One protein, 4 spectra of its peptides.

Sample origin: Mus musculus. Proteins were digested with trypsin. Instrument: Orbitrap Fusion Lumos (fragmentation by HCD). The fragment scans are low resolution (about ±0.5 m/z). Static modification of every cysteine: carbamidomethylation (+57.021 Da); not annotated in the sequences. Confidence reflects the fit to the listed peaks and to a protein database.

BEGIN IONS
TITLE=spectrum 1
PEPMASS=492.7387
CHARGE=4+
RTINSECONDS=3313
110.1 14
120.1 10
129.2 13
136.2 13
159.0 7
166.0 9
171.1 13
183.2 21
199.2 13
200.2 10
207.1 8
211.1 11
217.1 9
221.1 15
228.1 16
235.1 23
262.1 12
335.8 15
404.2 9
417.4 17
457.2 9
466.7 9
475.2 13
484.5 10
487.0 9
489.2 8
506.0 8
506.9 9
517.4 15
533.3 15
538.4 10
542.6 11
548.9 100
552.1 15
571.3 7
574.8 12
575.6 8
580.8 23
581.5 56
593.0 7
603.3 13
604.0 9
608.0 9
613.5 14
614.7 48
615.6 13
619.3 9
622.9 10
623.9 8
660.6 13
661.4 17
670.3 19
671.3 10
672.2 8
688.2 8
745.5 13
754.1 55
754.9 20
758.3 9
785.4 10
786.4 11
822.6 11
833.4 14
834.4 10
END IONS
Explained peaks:
y13^3+	548.9
y12^2+	754.1
y5	670.3
y6^2+	417.4
b2	228.1
y8^2+	517.4
y4	533.3
y6 or b14^2+	833.4
imm. H	110.1
imm. Y	136.2
y10^2+	603.3
y9^2+	574.8
y13^2+	822.6
b2-NH3	211.1
y5 13C	671.3
y3	404.2
imm. W	159.0
Matches:
1) LNPHWDGDTVYHETRK, 0.99

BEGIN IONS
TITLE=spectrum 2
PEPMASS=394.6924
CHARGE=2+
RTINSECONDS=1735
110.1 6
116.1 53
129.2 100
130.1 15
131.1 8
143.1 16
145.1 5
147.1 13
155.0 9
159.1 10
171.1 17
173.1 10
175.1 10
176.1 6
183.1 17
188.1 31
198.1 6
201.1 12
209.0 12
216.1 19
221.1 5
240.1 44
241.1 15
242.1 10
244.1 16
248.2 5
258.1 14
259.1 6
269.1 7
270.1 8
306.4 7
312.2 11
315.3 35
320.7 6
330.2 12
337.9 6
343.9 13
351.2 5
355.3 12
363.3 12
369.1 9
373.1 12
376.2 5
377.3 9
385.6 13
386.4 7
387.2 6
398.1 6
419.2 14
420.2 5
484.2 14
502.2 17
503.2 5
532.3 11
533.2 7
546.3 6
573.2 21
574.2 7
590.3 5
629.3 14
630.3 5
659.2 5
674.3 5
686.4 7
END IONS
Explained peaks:
y1	116.1
a2	188.1
y5	573.2
b2	216.1
y4	502.2
y2	244.1
y4-H2O	484.2
prec-H2O^2+	385.6
y3	373.1
b3-NH3	270.1
b3-H2O	269.1
y5 13C	574.2
b4-H2O	398.1
b2-H2O	198.1
y4 13C	503.2
y6	674.3
Matches:
1) NTAEEKP, 0.99

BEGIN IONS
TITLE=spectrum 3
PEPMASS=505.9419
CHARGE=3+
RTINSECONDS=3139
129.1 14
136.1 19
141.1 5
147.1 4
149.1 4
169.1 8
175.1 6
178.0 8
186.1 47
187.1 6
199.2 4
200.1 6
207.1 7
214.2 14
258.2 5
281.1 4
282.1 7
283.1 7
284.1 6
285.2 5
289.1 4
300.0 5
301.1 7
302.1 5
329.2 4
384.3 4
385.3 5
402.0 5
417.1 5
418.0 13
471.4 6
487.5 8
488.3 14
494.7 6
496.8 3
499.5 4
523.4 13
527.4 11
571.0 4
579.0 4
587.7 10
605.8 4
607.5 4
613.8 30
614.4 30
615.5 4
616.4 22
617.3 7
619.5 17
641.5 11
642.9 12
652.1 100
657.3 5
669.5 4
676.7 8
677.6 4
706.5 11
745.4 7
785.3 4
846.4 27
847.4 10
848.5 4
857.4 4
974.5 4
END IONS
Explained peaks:
y12^2+	652.1
a2	186.1
b12^2+	614.4
y7	846.4
y11^2+	616.4
b2	214.2
y4	488.3
y9^2+	523.4
y12-H2O^2+	642.9
y7 13C	847.4
y10^2+	587.7
y6	745.4
y1	175.1
y8	974.5
Matches:
1) NVAGEAKTQEVTLR, 0.99

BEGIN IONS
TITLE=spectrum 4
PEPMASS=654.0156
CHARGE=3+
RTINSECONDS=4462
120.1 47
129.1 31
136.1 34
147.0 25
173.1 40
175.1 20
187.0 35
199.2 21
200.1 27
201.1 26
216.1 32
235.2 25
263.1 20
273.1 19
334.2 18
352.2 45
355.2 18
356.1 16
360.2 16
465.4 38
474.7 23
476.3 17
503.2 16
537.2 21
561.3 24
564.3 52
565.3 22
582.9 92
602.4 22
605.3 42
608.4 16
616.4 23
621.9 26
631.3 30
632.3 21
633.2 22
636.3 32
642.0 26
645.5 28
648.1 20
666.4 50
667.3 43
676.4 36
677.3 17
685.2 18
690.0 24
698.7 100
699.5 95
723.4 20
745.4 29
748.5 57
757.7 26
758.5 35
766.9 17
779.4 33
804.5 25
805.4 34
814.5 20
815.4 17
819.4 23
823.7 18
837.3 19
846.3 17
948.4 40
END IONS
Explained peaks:
y12^2+	698.7
y13^2+	748.5
b5	564.3
y5	666.4
imm. F	120.1
b3	352.2
b4	465.4
a2	187.0
y14^2+	805.4
y6	779.4
y10^2+	621.9
b8	819.4
b5 13C	565.3
y4 or y14^3+	537.2
y1	175.1
Matches:
1) ITHLVPGTFSQLESM[Oxidation]KR, 0.99

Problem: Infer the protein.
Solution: Peroxidasin homolog (Pxdn, Q3UQ28).

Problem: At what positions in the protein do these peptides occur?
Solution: ITHLVPGTFSQLESMKR (167-183), NVAGEAKTQEVTLR (318-331), LNPHWDGDTVYHETRK (1002-1017), NTAEEKP (1469-1475).

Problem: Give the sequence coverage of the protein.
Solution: The coverage comes to 54 of 1475 residues, or 4%.